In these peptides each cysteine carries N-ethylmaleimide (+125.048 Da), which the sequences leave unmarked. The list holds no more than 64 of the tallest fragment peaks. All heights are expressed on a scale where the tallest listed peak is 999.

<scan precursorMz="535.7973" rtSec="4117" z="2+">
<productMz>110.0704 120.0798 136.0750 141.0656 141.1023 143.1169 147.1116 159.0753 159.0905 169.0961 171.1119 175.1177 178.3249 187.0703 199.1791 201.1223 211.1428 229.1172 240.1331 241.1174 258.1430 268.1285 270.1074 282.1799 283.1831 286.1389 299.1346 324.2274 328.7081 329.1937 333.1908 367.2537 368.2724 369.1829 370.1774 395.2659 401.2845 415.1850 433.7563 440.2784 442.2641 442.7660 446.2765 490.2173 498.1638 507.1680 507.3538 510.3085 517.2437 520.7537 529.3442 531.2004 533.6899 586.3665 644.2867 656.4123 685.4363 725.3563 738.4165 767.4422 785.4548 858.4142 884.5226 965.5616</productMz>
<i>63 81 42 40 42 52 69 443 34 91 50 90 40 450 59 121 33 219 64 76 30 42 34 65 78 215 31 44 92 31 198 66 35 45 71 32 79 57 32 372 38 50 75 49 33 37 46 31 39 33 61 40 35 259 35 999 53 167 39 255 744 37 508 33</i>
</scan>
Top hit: DAVEPLLWK (0.99)
Modified residues: none
Calculated mass: 1069.5808 Da
Precursor error: -0.7 ppm
Matched intensity: 65%
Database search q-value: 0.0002
Protein match: Proteophosphoglycan 5 (FGENESH: predicted gene_5.552, A0A0K3CIT9)
Protein's organism: Rhodotorula toruloides
Residues whose order the peaks leave open: D1-A2, P5-L6
Assigned peaks: 143.1169 internal AV-CO | 147.1116 y(1) | 159.0753 a(2) | 159.0905 Imm-W | 171.1119 internal AV | 187.0703 b(2) | 201.1223 internal VE-CO | 211.1428 internal PL | 229.1172 internal VE | 258.1430 a(3) | 268.1285 b(3)-H2O | 286.1389 b(3) | 324.2274 internal PLL | 328.7081 y(5) 2+ | 333.1908 y(2) | 415.1850 b(4) | 433.7563 y(7)-H2O 2+ | 442.7660 y(7) 2+ | 446.2765 y(3) | 510.3085 internal PLLW | 656.4123 y(5) | 767.4422 y(6)-H2O | 785.4548 y(6) | 884.5226 y(7)

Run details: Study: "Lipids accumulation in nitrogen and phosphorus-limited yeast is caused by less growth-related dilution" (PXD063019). Organisms in this study: Yarrowia lipolytica and Rhodotorula toruloides. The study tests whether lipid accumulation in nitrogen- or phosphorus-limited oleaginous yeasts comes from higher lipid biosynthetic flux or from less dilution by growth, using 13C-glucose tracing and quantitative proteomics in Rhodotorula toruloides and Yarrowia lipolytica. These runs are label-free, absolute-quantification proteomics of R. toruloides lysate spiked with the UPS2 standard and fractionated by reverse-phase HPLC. Conditions of this sample: strain: IFO0880; material: cells; method: label-free data-dependent acquisition, Orbitrap Fusion Lumos. Digest: trypsin. Peptides were fragmented with HCD.